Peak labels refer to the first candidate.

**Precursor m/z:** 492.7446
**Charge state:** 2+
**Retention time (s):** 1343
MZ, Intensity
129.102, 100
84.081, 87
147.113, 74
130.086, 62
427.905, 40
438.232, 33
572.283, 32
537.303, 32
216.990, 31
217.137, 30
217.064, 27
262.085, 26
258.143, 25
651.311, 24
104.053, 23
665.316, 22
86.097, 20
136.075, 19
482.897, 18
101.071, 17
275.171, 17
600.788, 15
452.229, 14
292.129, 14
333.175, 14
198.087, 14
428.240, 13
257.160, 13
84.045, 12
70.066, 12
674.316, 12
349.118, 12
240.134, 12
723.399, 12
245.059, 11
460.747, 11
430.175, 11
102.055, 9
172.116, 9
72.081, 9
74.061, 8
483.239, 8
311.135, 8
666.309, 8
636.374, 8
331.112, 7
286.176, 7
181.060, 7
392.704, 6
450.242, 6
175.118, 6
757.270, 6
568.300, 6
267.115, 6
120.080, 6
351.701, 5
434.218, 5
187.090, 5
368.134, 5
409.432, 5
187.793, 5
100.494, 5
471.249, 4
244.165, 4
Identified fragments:
- y1 +K, 147.113
- y2 +Q, 275.171
- y3 +Y, 438.232
- y4 +V, 537.303
- y5 +V, 636.374
- y6 +S, 723.399
- b2 +M[Oxidation]N, 262.085
- b3 +S, 349.118
- y1-H2O, 129.102
- y1-NH3, 130.086
- y2-H2O, 257.160
- y2-NH3, 258.143
- b2-CH4SO, 198.087
- b2-NH3, 245.059
- b3-H2O, 331.112
- b4-H2O, 430.175
- p-CH4SO++, 460.747
- int. SVV, 286.176
- Imm-V, 72.081
- Imm-Q-NH3, 84.045
- Imm-K-NH3, 84.081
- Imm-Q, 101.071
- Imm-M, 104.053
- Imm-Y, 136.075
Putative peptide: M[Oxidation]NSVVYQK (confidence 0.99)
Calculated monoisotopic mass: 983.4746 Da; Explained intensity: 57%; Bonds covered: 6 of 7; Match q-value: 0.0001; Taxon: Mus musculus; Observed mass: 983.475 Da

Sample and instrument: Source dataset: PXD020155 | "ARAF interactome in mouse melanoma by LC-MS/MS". Material from Mus musculus was analysed. The peptides come from proteins digested with trypsin. Fragmentation by HCD; spectra measured on Q Exactive HF-X.